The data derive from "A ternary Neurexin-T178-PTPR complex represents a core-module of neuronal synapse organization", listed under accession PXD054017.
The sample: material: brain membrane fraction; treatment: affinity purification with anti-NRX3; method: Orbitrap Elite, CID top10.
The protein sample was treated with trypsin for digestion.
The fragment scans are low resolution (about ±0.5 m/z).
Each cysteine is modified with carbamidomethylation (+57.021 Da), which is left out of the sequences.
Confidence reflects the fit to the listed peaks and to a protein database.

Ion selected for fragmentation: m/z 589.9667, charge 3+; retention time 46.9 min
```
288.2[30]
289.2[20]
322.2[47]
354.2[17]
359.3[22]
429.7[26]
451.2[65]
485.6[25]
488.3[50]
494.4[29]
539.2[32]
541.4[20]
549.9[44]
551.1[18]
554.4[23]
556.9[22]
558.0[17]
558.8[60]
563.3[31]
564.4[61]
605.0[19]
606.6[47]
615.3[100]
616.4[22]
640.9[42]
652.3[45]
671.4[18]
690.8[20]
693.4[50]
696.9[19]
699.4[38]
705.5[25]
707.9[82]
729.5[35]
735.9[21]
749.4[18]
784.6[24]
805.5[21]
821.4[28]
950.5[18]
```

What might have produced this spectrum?
- [Gln->pyro-Glu]-QLEGQLEEKNQELAR [0.99]

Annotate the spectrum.
615.3 -> y10 2+, 707.9 -> y12 2+, 558.8 -> y9 2+, 488.3 -> y4, 652.3 -> b6, 640.9 -> b11 2+, 539.2 -> b5, 494.4 -> y8 2+, 429.7 -> y7 2+, 705.5 -> b12 2+, 359.3 -> y3, 354.2 -> b3

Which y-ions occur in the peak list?
y3, y4, y7, y8, y9, y10 and y12.

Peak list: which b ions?
b3, b5, b6, b11 and b12.

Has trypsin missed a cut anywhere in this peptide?
1, after K9.